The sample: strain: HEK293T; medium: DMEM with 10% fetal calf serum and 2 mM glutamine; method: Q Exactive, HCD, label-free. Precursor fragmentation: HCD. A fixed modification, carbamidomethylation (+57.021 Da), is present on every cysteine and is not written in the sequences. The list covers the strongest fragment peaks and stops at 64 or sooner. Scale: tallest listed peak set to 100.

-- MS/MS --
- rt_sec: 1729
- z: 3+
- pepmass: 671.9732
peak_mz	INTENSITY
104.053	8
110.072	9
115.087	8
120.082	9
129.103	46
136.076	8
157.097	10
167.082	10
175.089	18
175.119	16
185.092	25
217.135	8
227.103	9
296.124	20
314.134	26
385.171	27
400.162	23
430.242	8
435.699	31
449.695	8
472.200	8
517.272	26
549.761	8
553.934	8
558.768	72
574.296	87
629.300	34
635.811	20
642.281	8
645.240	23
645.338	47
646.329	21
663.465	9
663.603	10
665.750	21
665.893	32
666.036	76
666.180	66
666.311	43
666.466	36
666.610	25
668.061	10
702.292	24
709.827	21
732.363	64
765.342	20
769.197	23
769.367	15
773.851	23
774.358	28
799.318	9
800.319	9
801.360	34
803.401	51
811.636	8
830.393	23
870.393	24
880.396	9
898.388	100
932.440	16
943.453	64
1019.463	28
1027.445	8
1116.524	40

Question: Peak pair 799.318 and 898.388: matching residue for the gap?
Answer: The residue matching the gap of 99.070 is valine (V), residue mass 99.068.

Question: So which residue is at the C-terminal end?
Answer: Residue: arginine (R).

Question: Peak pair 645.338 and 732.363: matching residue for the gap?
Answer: The distance between the peaks is 87.025, which fits the residue mass of serine (S), 87.032.

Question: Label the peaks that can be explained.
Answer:
175.119 → y1
430.242 → y4
517.272 → y5
574.296 → y6
645.338 → y7
732.363 → y8
803.401 → y9
932.440 → y10
1019.463 → y11
1116.524 → y12
558.768 → y12(2+)
765.342 → y16(2+)
185.092 → b2
645.240 → b5
799.318 → b7
400.162 → b7(2+)
898.388 → b8
449.695 → b8(2+)
549.761 → y12-H2O(2+)
167.082 → b2-H2O
157.097 → a2
870.393 → a8
296.124 → internal PSE-H2O
314.134 → internal PSE
385.171 → internal PSEA
472.200 → internal PSEAS
110.072 → imm(H)
136.076 → imm(Y)
800.319 → b7+i

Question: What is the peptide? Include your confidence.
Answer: PSYHCPGVPSEASAGSGTPR
Confidence: almost certain, 99%

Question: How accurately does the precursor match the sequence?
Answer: Error in ppm: -1.6 (calculated m/z 671.9743).

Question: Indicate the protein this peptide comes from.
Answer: Prolyl hydroxylase EGLN2 (EGLN2, Q96KS0), residues 46 to 65.

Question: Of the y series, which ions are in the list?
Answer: y1, y4, y5, y6, y7, y8, y9, y10, y11, y12 and y16.